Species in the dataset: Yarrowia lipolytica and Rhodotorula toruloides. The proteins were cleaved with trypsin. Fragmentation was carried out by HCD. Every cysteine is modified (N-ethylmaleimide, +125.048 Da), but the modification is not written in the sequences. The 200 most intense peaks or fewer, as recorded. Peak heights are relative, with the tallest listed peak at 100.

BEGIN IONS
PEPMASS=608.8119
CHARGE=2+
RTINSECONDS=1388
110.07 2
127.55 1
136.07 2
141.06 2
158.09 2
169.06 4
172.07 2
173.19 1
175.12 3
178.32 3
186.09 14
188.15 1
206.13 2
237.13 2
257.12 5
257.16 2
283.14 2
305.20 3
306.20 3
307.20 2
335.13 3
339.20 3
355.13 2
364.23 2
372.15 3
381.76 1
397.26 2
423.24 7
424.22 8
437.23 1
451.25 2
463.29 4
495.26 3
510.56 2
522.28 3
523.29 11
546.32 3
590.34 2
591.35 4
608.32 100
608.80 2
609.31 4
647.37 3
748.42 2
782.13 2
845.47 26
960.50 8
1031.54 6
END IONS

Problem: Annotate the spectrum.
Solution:
546.32,y5
647.37,y6
748.42,y7
845.47,y8
423.24,y8(2+)
960.50,y9
1031.54,y10
186.09,b2
257.12,b3
372.15,b4
169.06,b2-NH3
355.13,b4-NH3
158.09,a2

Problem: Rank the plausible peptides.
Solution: ANADPTTTGQLK - confident

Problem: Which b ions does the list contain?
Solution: b2, b3 and b4.

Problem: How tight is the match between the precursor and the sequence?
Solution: We calculate m/z 608.8120, so the error is -0.2 ppm.